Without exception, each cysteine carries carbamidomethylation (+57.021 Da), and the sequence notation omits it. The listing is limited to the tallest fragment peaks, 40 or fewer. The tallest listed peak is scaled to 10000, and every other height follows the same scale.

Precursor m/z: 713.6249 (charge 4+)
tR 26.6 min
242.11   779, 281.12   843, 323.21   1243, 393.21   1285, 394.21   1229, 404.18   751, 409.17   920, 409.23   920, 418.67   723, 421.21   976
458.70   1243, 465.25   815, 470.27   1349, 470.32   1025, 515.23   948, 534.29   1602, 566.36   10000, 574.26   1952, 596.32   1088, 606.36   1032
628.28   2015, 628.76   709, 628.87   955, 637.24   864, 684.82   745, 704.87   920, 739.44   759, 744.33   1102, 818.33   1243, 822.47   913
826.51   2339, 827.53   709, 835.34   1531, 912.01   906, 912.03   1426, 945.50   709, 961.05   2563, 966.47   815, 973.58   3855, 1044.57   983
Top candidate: TCSKPTCPPPELLGGPSVFIFPPKPK (90%)
Chemical formula: C132H207N31O35S2; Explained intensity: 60%; Backbone bonds with an ion: 9 of 25; Neutral mass: 2850.470 Da; Termini: one end was not made by the enzyme
Ions assigned:
m/z 566.36: y5
m/z 826.51: y7 +IF
m/z 973.58: y8 +F
m/z 628.87: y11++ +PSV
m/z 912.03: y17++
m/z 574.26: b5
m/z 835.34: b7 +TC
m/z 515.23: b9++ +PP
m/z 628.28: b11++ +PE
m/z 684.82: b12++ +L
m/z 818.33: b7-NH3
m/z 409.17: b7-H2O++
m/z 242.11: int. GPS
m/z 323.21: int. PPK
m/z 421.21: int. PPPE
m/z 470.27: int. FPPK
m/z 534.29: int. PPPEL

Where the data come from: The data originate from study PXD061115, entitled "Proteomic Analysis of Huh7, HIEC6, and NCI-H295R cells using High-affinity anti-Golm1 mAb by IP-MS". Derived from Homo sapiens. Sample conditions: strain: NCI-H295R; treatment: control IgG pull-down; extract: immunoprecipitation. Proteolytic enzyme: trypsin. Analysis was carried out on Bruker Daltonics timsTOF series.